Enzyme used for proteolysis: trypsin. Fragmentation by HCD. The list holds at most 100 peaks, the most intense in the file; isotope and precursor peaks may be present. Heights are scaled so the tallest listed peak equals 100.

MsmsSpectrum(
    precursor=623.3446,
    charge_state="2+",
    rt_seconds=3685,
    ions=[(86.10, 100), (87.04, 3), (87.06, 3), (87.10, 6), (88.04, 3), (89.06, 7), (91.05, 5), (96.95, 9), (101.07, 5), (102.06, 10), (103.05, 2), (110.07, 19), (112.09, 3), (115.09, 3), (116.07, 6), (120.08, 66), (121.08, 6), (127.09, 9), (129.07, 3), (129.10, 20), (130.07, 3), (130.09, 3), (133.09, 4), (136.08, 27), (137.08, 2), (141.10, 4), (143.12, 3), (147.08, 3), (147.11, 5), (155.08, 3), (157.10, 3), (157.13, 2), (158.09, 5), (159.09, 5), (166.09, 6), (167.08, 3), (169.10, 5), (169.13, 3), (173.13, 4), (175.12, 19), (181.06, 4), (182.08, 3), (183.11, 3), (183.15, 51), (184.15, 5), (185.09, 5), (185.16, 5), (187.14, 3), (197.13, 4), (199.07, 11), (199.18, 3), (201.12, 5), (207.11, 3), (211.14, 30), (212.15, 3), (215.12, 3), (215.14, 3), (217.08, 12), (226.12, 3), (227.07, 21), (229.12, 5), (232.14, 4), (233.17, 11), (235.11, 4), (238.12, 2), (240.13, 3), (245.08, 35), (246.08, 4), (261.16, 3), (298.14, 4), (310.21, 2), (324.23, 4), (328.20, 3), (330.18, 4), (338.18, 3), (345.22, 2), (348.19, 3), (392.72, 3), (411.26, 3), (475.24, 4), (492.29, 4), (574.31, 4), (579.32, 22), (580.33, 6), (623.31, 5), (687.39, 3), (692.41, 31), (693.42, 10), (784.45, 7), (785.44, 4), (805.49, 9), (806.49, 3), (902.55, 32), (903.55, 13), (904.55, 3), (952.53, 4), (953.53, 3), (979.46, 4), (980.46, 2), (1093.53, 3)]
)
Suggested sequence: EDVPIISFIGR
Match confidence: secure, 99%
Mods: none
Formula: C57H92N14O17
Precursor error: -1.5 ppm
Intensity explained: 67%
Cleavages seen: 9 of 10
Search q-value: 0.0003
Precursor neutral mass: 1244.675 Da
Fragment annotation:
* 86.10 = imm L/I
* 87.10 = imm L/I iso1
* 88.04 = imm D
* 102.06 = a1
* 112.09 = imm R-17
* 120.08 = imm F
* 121.08 = imm F iso1
* 158.09 = y1-17
* 169.13 = internal VP-28
* 173.13 = internal IS-28
* 175.12 = y1
* 183.11 = internal IS-18
* 183.15 = internal PI-28
* 184.15 = internal PI-28 iso1
* 197.13 = internal VP
* 201.12 = internal IS
* 207.11 = internal SF-28
* 211.14 = internal PI
* 212.15 = internal PI iso1
* 215.12 = y2-17
* 217.08 = a2
* 227.07 = b2-18
* 232.14 = y2
* 233.17 = internal FI-28
* 235.11 = internal SF
* 245.08 = b2
* 246.08 = b2 iso1
* 261.16 = internal FI
* 310.21 = internal VPI
* 324.23 = internal PII
* 328.20 = y3-17
* 330.18 = internal ISF-18
* 345.22 = y3
* 348.19 = internal ISF
* 411.26 = internal PIIS
* 492.29 = y4
* 579.32 = y5
* 580.33 = y5 iso1
* 692.41 = y6
* 693.42 = y6 iso1
* 805.49 = y7
* 902.55 = y8
* 903.55 = y8 iso1
* 904.55 = y8 iso2